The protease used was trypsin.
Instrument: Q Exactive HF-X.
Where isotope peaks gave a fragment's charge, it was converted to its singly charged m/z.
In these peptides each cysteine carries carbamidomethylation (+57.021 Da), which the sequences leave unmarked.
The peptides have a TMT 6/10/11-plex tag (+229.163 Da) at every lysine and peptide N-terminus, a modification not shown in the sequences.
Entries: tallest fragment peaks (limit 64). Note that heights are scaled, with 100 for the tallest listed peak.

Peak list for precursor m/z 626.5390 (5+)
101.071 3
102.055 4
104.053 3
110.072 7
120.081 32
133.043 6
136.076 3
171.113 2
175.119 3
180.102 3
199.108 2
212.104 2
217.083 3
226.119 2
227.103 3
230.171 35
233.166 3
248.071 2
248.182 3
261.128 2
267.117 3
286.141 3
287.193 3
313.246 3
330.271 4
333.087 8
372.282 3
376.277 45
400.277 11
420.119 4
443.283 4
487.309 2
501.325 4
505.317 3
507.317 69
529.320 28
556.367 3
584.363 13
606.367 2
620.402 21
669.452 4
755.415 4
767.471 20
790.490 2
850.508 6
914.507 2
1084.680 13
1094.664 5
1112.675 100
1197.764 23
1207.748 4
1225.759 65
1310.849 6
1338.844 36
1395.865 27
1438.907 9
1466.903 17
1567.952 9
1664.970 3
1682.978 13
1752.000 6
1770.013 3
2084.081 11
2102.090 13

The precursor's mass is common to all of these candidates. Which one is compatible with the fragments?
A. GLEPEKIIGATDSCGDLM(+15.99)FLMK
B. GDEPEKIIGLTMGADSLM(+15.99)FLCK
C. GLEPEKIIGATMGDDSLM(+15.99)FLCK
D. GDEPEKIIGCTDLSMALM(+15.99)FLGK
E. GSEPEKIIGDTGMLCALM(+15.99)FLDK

GLEPEKIIGATDSCGDLM(+15.99)FLMK, choice A.

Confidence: 99%
Identified fragments: 376.277 -> y1+ +K | 507.317 -> y2+ +M | 620.402 -> y3+ +L | 767.471 -> y4+ +F | 914.507 -> y5+ +M(+15.99) | 287.193 -> b1+ +G | 400.277 -> b2+ +L | 529.320 -> b3+ +E | 755.415 -> b5+ +PE | 1112.675 -> b6+ +K | 1225.759 -> b7+ +I | 1338.844 -> b8+ +I | 1395.865 -> b9+ +G | 1466.903 -> b10+ +A | 1567.952 -> b11+ +T | 1682.978 -> b12+ +D | 1770.013 -> b13+ +S | 2102.090 -> b16+ +CGD | 850.508 -> y5-CH4SO+ | 1094.664 -> b6-H2O+ | 1207.748 -> b7-H2O+ | 1664.970 -> b12-H2O+ | 1752.000 -> b13-H2O+ | 2084.081 -> b16-H2O+ | 372.282 -> a2+ | 501.325 -> a3+ | 1084.680 -> a6+ | 1197.764 -> a7+ | 1310.849 -> a8+ | 1438.907 -> a10+ | 171.113 -> IG internal | 199.108 -> EP-CO internal | 217.083 -> TD internal | 227.103 -> EP internal | 248.071 -> SC internal | 261.128 -> LM(+15.99) internal | 286.141 -> GDL internal | 333.087 -> CGD internal | 420.119 -> DSCG internal | 487.309 -> EK internal | 584.363 -> PEK internal | 102.055 -> Imm-E | 104.053 -> Imm-M | 120.081 -> Imm-F | 133.043 -> Imm-C(cam) | 230.171 -> tag ion